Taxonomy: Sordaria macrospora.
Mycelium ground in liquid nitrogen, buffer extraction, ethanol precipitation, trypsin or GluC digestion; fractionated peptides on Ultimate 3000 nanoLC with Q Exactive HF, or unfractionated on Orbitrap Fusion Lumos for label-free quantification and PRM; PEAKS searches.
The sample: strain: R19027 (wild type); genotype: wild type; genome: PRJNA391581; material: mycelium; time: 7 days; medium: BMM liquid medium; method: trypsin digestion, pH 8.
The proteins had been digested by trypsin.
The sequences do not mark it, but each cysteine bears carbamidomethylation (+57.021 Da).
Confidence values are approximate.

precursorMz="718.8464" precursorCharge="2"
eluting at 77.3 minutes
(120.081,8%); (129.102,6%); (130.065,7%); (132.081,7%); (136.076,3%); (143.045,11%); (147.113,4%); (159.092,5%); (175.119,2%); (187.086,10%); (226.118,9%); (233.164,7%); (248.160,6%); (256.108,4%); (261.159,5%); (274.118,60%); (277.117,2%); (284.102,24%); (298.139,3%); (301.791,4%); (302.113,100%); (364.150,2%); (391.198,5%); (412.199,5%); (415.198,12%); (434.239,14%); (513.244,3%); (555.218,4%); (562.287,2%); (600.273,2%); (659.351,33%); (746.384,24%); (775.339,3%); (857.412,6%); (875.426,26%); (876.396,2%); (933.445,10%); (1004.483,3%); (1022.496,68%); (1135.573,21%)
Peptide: DWIFESPQWTK (confidence 99%)
Precursor mass error: +0.7 ppm
Backbone bonds with an ion: 8 of 10
Taxon: Sordaria macrospora
Neutral mass: 1435.678 Da
Termini: one end was not made by the enzyme
Peak annotations: 120.081 is imm F | 129.102 is y1-H2O | 147.113 is y1 | 159.092 is imm W | 226.118 is int. PQ | 233.164 is int. IF-CO | 248.160 is y2 | 261.159 is int. IF | 274.118 is a2 | 277.117 is int. FE | 284.102 is b2-H2O | 302.113 is b2 | 364.150 is int. FES | 412.199 is int. PQW | 415.198 is b3 | 434.239 is y3 | 513.244 is int. PQWT | 659.351 is y5 | 746.384 is y6 | 857.412 is y7-H2O | 875.426 is y7 | 1004.483 is y8-H2O | 1022.496 is y8 | 1135.573 is y9